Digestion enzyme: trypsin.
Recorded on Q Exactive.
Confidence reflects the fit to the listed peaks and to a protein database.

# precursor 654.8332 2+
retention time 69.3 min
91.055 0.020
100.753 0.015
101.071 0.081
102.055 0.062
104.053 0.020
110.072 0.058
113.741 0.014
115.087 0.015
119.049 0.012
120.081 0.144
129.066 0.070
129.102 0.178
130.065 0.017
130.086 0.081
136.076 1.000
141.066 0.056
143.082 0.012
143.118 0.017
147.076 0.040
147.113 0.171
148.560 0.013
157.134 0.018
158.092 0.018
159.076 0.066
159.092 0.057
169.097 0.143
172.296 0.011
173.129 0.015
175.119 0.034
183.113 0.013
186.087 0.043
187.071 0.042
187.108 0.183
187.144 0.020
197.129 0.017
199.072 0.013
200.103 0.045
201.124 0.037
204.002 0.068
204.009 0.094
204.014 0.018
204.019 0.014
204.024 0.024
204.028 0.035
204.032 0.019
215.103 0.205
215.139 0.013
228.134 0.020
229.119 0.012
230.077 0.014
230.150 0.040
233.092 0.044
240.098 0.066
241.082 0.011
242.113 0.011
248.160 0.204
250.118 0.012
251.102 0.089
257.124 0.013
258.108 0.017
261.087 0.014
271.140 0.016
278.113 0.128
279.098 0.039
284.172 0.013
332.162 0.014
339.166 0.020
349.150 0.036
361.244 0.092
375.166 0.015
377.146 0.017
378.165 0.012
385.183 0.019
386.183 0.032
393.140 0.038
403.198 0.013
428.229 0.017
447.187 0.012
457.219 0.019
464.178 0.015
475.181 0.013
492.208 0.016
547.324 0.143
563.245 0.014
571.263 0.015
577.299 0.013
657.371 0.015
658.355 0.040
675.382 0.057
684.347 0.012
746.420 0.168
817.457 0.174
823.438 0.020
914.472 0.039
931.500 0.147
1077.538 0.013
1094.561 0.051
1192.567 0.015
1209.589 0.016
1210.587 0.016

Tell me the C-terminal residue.
Lysine (K)

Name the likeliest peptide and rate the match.
VDYNAAQWLTK
Estimated probability: 99%
Close rivals: none in contention

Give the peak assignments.
mz,ion
101.071,immonium Q
115.087,internal AA-CO
129.102,y1-H2O
130.086,y1-NH3
136.076,immonium Y
143.082,internal AA
147.113,y1
158.092,internal NA-CO
159.092,immonium W
186.087,internal NA
187.108,a2
187.144,internal LT-CO
197.129,internal LT-H2O
200.103,internal AQ
215.103,b2
215.139,internal LT
230.150,y2-H2O
248.160,y2
250.118,internal YN-CO
251.102,internal DY-CO
257.124,internal NAA
271.140,internal AAQ
278.113,internal YN
279.098,internal DY
349.150,internal YNA
361.244,y3
378.165,b3
385.183,internal NAAQ
386.183,internal AQW
393.140,internal DYN
428.229,internal QWL
457.219,internal AAQW
464.178,internal DYNA
475.181,b4-NH3
492.208,b4
547.324,y4
563.245,b5
657.371,y5-H2O
658.355,y5-NH3
675.382,y5
746.420,y6
817.457,y7
914.472,y8-NH3
931.500,y8
1077.538,y9-NH3
1094.561,y9
1192.567,y10-NH3
1209.589,y10
1210.587,y10 13C

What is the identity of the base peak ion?
Assignment for m/z 136.076: immonium Y, i.e. the immonium ion of tyrosine.

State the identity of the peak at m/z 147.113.
The ion y1 accounts for m/z 147.113: the last residue (K), charge 1+.